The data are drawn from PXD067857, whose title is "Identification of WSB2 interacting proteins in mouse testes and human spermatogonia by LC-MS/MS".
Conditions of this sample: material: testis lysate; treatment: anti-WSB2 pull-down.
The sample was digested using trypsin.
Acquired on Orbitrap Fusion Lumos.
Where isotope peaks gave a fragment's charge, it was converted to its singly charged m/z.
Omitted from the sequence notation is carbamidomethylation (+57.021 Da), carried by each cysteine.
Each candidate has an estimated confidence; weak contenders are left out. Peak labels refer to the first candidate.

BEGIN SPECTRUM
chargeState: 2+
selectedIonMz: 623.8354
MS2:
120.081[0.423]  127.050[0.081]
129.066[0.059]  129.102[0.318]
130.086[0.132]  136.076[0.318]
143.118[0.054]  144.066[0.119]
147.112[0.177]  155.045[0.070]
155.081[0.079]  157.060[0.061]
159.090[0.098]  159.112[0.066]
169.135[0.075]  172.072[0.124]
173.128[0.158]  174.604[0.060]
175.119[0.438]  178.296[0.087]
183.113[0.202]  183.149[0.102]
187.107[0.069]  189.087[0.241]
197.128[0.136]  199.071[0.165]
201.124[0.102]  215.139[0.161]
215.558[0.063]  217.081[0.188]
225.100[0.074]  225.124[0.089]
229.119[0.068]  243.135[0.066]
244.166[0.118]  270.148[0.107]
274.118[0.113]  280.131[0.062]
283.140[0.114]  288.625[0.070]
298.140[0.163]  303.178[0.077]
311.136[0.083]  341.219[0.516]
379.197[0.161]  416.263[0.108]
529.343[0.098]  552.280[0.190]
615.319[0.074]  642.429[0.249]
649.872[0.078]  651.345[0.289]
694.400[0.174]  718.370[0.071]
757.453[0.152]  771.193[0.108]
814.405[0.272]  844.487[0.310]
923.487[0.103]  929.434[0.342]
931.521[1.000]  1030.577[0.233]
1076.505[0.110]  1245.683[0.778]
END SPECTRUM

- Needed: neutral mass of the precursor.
  M = (m/z − 1.00728) × 2 = 1245.656 Da.

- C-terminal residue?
  Arginine, written R.

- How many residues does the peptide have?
  11 amino acid residues.

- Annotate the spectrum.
  y1 +R 175.119, y2 +Q 303.178, y3 +L 416.263, y4 +L 529.343, y5 +L 642.429, y6 +D 757.453, y7 +S 844.487, y8 +S 931.521, y9 +V 1030.577, b2 +DT 217.081, b2-H2O 199.071, b3-H2O 298.140, a2 189.087, p-NH3^2 615.319

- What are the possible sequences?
  DTVSSDLLLQR
Est. probability: 99%

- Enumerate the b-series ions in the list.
  b2.